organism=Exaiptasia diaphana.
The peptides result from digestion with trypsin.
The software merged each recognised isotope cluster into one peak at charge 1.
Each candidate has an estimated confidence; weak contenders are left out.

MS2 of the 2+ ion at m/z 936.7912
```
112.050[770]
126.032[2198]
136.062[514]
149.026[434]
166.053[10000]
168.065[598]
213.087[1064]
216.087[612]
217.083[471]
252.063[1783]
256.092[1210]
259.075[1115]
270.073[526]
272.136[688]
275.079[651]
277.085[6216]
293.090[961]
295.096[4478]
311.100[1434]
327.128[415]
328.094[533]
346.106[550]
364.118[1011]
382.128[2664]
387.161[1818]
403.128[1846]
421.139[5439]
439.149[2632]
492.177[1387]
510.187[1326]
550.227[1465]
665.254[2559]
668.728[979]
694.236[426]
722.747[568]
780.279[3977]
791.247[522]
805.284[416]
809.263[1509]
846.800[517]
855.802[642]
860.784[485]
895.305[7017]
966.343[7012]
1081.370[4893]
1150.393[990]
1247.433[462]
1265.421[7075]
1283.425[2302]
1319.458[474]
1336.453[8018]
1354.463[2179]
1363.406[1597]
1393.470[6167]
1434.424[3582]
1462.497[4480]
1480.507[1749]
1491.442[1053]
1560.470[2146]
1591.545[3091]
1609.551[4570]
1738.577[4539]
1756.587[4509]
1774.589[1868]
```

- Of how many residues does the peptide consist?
  16 residues.

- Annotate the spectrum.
  166.05	y1 +M(+15.99)
295.10	y2 +E
382.13	y3 +S
439.15	y4 +G
510.19	y5 +A
272.14	b2 +RD
387.16	b3 +D
550.23	b4 +Y
665.25	b5 +D
780.28	b6 +D
895.31	b7 +D
966.34	b8 +A
1081.37	b9 +D
1363.41	b11 +S(+79.97)D
1434.42	b12 +A
1491.44	b13 +G
277.09	y2-18
364.12	y3-18
421.14	y4-18
492.18	y5-18
694.24	y7-98
809.26	y8-98
1150.39	b10-98
1265.42	b11-98
1336.45	b12-98
668.73	b12-98^2
1393.47	b13-98
1480.51	b14-98
1560.47	b14-18
1609.55	b15-98
805.28	b15-98^2
217.08	SE internal

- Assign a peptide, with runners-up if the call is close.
  RDDYDDDADS(+79.97)DAGSEM(+15.99) (prob. 99%)

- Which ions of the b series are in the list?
  b2, b3, b4, b5, b6, b7, b8, b9, b11, b12 and b13.

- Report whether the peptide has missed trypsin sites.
  1, on the C-terminal side of R1.

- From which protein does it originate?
  G-protein coupled receptors family 1 profile domain-containing protein (A0A913X7H3), residues 536 to 551.